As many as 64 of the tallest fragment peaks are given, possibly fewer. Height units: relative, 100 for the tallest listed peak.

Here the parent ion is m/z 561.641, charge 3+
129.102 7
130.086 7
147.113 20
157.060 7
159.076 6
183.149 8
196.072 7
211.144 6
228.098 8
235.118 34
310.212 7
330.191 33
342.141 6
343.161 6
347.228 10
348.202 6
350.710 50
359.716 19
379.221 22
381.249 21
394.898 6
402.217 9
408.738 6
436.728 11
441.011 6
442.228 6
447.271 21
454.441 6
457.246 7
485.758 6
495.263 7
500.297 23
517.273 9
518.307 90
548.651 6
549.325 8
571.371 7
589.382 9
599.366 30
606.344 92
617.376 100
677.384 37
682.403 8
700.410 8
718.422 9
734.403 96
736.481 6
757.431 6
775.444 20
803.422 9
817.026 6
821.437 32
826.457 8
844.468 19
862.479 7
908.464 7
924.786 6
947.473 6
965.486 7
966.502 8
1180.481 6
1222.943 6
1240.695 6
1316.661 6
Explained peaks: 147.113 [y1], 347.228 [y3], 549.325 [y5], 606.344 [y6], 677.384 [y7], 734.403 [y8], 821.437 [y9], 908.464 [y10], 965.486 [y11], 235.118 [b2], 348.202 [b3], 447.271 [b4], 518.307 [b5], 617.376 [b6], 718.422 [b7], 359.716 [b7^2+], 775.444 [b8], 862.479 [b9], 129.102 [y1-H2O], 130.086 [y1-NH3], 803.422 [y9-H2O], 402.217 [y9-H2O^2+], 947.473 [y11-H2O], 330.191 [b3-H2O], 500.297 [b5-H2O], 599.366 [b6-H2O], 700.410 [b7-H2O], 350.710 [b7-H2O^2+], 757.431 [b8-H2O], 379.221 [b8-H2O^2+], 844.468 [b9-H2O], 589.382 [a6], 159.076 [internal TG], 183.149 [internal PI-CO], 211.144 [internal PI], 310.212 [internal PIV], 381.249 [internal PIVA]
Interpretation: HPIVAVTGSSGAGTTTVK [secure]
Formula: C72H123N21O25
Share of listed intensity explained: 83%
Bond coverage: 14 of 17
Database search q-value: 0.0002
Protein match: Phosphoribulokinase (THSYN_17395, A0A2K8UAD2)
Residues: 5-22
Species: Candidatus Thiodictyon
Observed mass: 1681.901 Da
Residues the ladder does not order: H1-P2, T16-V17

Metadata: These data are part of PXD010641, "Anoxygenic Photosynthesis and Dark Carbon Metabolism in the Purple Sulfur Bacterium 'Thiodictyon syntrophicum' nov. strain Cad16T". This sample is of Candidatus Thiodictyon syntrophicum str. Cad16 origin. Protein cleavage by trypsin. Instrument and fragmentation method: Q Exactive, HCD.